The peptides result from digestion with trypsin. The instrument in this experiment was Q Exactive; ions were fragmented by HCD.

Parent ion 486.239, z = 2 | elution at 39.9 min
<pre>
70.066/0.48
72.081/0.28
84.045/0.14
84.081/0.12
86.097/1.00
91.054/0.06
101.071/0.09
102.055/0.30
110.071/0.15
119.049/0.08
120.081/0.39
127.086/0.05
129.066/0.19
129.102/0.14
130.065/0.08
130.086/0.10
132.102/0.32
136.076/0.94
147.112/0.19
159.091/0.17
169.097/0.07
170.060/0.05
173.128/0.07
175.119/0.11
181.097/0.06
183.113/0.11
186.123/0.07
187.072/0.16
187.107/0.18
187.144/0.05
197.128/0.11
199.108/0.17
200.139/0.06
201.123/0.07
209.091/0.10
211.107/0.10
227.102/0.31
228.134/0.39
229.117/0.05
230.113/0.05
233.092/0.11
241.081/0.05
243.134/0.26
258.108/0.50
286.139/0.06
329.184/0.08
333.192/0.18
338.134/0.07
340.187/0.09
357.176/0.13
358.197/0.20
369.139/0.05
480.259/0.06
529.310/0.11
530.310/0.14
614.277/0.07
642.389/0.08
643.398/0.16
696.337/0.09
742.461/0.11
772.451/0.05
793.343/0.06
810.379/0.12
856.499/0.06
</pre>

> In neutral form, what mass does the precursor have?
It comes to 970.463 Da, via (m/z − 1.00728) × 2.

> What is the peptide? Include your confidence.
AGEVQEPEL - very high

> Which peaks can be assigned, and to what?
L/I immonium at 86.097 | b3 at 258.108 | P immonium at 70.066 | y1 at 132.102 | E immonium at 102.055 | V immonium at 72.081 | y2-H2O at 243.134 | y3 at 358.197 | b2 at 129.066 | E-H2O immonium at 84.045 | b4 at 357.176 | a2 at 101.071 | y3-H2O at 340.187 | a4 at 329.184 | b6 at 614.277 | int(GEV) at 286.139 | a3 at 230.113